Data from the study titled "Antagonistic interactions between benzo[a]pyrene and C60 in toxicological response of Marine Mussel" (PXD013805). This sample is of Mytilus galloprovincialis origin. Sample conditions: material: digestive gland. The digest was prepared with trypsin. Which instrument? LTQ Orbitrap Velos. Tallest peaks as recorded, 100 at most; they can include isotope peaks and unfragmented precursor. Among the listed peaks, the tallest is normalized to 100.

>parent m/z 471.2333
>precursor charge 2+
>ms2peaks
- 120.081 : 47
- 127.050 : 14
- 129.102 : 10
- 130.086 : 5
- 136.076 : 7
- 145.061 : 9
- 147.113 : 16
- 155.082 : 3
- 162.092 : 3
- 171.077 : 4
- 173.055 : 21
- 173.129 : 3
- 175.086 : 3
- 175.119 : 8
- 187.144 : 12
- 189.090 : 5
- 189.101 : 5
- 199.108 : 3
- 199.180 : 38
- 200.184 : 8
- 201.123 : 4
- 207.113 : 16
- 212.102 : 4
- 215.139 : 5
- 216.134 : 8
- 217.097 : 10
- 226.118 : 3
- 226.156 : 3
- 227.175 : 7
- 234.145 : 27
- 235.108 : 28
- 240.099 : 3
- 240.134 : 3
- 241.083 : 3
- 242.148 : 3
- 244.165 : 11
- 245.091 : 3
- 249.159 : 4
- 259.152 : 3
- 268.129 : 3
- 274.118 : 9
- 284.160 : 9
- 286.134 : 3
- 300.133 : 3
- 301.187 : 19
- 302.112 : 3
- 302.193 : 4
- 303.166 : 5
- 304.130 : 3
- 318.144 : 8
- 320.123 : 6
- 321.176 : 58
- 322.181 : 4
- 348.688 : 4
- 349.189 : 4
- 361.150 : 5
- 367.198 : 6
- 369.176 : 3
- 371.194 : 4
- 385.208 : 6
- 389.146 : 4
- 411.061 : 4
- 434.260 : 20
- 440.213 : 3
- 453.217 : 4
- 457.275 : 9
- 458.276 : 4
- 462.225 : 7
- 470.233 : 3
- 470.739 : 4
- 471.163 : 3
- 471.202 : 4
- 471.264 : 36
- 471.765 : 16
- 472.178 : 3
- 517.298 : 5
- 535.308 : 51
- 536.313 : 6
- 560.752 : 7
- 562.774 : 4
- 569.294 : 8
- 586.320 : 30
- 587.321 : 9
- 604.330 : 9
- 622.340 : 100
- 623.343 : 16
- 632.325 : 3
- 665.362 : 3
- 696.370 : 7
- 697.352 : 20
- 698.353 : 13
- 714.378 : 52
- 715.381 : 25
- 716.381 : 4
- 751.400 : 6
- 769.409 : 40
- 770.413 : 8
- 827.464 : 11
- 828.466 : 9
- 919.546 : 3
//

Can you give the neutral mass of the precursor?
From (m/z − 1.00728) × 2 we get 940.452 Da.

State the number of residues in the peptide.
Residue count: 9.

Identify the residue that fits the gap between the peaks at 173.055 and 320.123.
The observed gap, 147.068, agrees with the residue mass of phenylalanine (F), 147.068.

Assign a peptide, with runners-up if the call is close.
#1 GDFSTISSK	almost certain

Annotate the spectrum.
* 120.081 = F immonium
* 129.102 = y1-H2O
* 130.086 = y1-NH3
* 145.061 = a2
* 147.113 = y1
* 173.055 = b2
* 173.129 = int(IS-CO)
* 187.144 = int(TI-CO)
* 201.123 = int(IS)
* 207.113 = int(FS-CO)
* 215.139 = int(TI)
* 216.134 = y2-H2O
* 217.097 = int(FS-H2O)
* 234.145 = y2
* 235.108 = int(FS)
* 259.152 = y5-H2O^2+
* 302.112 = b3-H2O
* 303.166 = y3-H2O
* 320.123 = b3
* 321.176 = y3
* 322.181 = y3 iso1
* 385.208 = y7^2+
* 389.146 = b4-H2O
* 434.260 = y4
* 462.225 = prec-H2O^2+
* 517.298 = y5-H2O
* 535.308 = y5
* 536.313 = y5 iso1
* 604.330 = y6-H2O
* 622.340 = y6
* 623.343 = y6 iso1
* 751.400 = y7-H2O
* 769.409 = y7
* 770.413 = y7 iso1

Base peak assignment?
Peak m/z 622.340 -> y6: the last 6 residues (STISSK), charge 1+.